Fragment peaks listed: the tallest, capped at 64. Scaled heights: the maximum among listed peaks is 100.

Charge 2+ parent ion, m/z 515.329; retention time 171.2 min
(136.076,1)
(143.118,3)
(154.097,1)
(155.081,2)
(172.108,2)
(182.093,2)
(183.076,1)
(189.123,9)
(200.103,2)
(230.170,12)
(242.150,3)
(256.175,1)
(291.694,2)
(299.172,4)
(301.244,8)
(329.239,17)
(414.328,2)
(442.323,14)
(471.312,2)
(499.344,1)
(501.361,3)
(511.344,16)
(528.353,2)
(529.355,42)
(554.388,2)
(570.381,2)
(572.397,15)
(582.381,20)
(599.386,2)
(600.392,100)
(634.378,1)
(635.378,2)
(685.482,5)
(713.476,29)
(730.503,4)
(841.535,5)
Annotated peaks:
189.12 y2
329.24 b1
442.32 b2
529.36 b3
600.39 b4
713.48 b5
841.54 b6
299.17 y3-H2O
511.34 b3-H2O
582.38 b4-H2O
301.24 a1
414.33 a2
501.36 a3
572.40 a4
685.48 a5
172.11 internal QA-CO
200.10 internal QA
242.15 internal LQ
230.17 cleaved tag
First choice: [+229.1629]-VLSALQAV
ID confidence: very strong, 99%
Calculated monoisotopic mass: 1028.6433 Da; Share of listed intensity explained: 90%; Cleavages seen: 6 of 7; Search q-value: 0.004; From protein: Angiotensinogen (AGT, P01019); Location: 171-178; Observed mass: 1028.643 Da; Order not fixed by the main ion series: A7-V8

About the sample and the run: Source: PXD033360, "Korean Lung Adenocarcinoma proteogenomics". Source organism: Homo sapiens. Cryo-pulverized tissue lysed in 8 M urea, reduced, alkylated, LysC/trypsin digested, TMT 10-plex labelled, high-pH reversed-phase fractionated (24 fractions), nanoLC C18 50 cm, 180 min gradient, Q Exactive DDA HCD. Proteolytic enzyme: trypsin. The peptide ions were fragmented by HCD; the mass spectrometer was Q Exactive.